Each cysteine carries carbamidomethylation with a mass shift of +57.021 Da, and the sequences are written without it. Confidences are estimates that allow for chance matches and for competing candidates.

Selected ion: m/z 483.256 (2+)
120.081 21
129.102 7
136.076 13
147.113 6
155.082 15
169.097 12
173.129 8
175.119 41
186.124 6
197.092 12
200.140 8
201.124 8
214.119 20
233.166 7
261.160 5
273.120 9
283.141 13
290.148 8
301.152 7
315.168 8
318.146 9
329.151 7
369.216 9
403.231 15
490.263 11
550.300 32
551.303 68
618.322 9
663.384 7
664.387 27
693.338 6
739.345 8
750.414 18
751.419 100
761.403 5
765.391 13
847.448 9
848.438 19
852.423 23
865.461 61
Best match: ISFQISDR
How sure: very strong
Calculated mass: 964.4978 Da; Intensity explained: 23%; Backbone bonds with an ion: 6 of 7; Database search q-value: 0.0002; Protein: ODAD1 central coiled coil region domain-containing protein (g.31973, A0A1B6H0E5); Residues whose order the peaks leave open: I5-S6
Fragment matches: 120.081 = immonium F, 173.129 = a(2), 175.119 = y(1), 201.124 = b(2), 273.120 = y(2)-NH3, 290.148 = y(2), 301.152 = y(5)-NH3^2, 490.263 = y(4), 618.322 = y(5), 765.391 = y(6), 852.423 = y(7)
Another precursor seems to contribute: VNSLFIDR, 2+, precursor 482.27. Ions: 214.119 = b(2), 403.231 = y(3), 550.300 = y(4), 663.384 = y(5), 750.414 = y(6)

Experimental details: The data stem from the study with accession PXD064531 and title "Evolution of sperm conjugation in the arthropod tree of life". Sample conditions: organism: Cuerna striata; material: spermatostyles (pooled from several males); extract: SDS-PAGE gel slice, in-gel tryptic digest; fraction: gel slice 2. The digest was prepared with trypsin. Analysis was carried out on Orbitrap Fusion Lumos.